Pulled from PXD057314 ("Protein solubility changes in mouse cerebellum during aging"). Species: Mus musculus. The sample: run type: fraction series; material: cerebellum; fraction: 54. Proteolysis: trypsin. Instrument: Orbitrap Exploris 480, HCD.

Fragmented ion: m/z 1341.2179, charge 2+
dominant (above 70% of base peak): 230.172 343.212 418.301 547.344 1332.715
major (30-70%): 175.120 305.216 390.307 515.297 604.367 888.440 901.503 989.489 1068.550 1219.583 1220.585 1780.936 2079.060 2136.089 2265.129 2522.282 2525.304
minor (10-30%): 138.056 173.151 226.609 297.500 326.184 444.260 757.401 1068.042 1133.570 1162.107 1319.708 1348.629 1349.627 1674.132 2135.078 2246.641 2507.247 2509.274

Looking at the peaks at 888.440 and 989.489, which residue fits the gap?
Gap 101.049: threonine (T), residue mass 101.048.

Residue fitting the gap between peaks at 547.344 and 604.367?
The gap amounts to 57.023; the matching residue is glycine (G) at residue mass 57.021.

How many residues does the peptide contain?
A total of 19 residues.

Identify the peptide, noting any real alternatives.
[TMTpro]-IEGPAEK[TMTpro]ETETMNQATPAR
Estimated probability: 99%

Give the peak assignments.
175.120 = y1+ | 305.216 = intact tag | 326.184 = y3-NH3+ | 343.212 = y3+ | 390.307 = a1+ | 418.301 = b1+ | 444.260 = y4+ | 515.297 = y5+ | 547.344 = b2+ | 604.367 = b3+ | 757.401 = y7+ | 888.440 = y8+ | 901.503 = b6+ | 989.489 = y9+ | 1068.042 = y17++ | 1219.583 = y11+ | 1332.715 = prec-NH3++ | 1348.629 = y12+ | 1349.627 = y12+ isotope | 1780.936 = y13+ | 2135.078 = y17+ | 2136.089 = y17+ isotope

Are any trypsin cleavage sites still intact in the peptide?
1: after K7.

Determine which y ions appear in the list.
y1, y3, y4, y5, y7, y8, y9, y11, y12, y13 and y17.